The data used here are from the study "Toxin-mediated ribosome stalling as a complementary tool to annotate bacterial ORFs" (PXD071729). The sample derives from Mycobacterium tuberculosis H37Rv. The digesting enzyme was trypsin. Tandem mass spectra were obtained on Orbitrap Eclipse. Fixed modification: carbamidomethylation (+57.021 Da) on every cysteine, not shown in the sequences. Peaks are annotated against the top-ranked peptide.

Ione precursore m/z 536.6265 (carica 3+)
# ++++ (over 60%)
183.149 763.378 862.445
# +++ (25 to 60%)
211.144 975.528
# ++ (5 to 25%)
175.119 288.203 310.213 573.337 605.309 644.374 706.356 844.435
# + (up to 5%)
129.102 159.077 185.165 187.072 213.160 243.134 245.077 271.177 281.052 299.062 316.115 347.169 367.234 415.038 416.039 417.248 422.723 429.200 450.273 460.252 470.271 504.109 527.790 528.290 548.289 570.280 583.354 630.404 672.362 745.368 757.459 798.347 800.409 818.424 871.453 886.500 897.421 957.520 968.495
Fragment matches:
129.102	y1-H2O
271.177	a3
672.362	y6
800.409	y8
871.453	y9
968.495	y10
975.528	b11-H2O
Plausible peptides:
#1 INAIEVPAGAGPELEK - 90%
PTMs: none
Calculated monoisotopic mass: 1606.8566 Da
Error: +0.6 ppm
Matched intensity: 8%
Bonds covered: 4 of 15
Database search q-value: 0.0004
Taxon: Mycobacterium tuberculosis
Observed mass: 1606.858 Da
Another precursor seems to contribute: ADELAILGDR (2+, m/z 536.79): y1 175.119, b2 187.072, b3 316.115, y3 347.169, b4 429.200, y4 460.252, y5 573.337, y6 644.374, y7 757.459, y8 886.500